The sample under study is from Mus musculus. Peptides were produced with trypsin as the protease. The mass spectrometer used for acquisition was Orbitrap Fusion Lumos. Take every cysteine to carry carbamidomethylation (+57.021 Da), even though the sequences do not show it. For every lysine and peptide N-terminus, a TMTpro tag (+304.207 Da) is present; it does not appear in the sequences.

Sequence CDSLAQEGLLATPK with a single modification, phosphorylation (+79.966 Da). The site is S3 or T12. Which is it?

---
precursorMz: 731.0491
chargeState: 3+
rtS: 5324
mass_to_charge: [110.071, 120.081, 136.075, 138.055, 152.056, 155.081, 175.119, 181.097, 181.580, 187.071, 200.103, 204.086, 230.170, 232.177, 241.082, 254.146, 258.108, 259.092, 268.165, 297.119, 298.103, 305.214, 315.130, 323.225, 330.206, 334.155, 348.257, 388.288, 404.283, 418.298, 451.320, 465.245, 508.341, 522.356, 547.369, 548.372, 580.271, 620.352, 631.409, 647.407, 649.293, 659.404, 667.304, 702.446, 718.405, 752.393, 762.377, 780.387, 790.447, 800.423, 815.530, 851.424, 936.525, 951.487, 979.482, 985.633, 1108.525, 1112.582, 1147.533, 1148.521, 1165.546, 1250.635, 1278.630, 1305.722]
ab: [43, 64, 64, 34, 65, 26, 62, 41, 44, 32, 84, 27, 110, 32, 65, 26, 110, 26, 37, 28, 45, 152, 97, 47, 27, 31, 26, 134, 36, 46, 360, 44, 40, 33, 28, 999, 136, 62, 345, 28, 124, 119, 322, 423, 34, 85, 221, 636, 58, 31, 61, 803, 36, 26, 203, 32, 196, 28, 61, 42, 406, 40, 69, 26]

The modified site is T12, giving CDSLAQEGLLAT[Phospho]PK. The modification must be on T12, not on S3, to fit b4+ at 780.387, b5+ at 851.424 and b8+ at 1165.546.

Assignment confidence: firm, 99%
Identified fragments:
m/z 451.32: y1+
m/z 548.37: y2+
m/z 800.42: y4+
m/z 465.25: b1+
m/z 580.27: b2+
m/z 667.30: b3+
m/z 780.39: b4+
m/z 851.42: b5+
m/z 979.48: b6+
m/z 1108.53: b7+
m/z 1165.55: b8+
m/z 1278.63: b9+
m/z 631.41: y3-H3PO4+
m/z 702.45: y4-H3PO4+
m/z 815.53: y5-H3PO4+
m/z 985.63: y7-H3PO4+
m/z 649.29: b3-H2O+
m/z 762.38: b4-H2O+
m/z 1147.53: b8-H2O+
m/z 1148.52: b8-NH3+
m/z 752.39: a4+
m/z 951.49: a6+
m/z 1250.64: a9+
m/z 187.07: internal-EG
m/z 200.10: internal-AQ
m/z 258.11: internal-QE
m/z 297.12: internal-QEG-H2O
m/z 315.13: internal-QEG
m/z 305.21: whole tag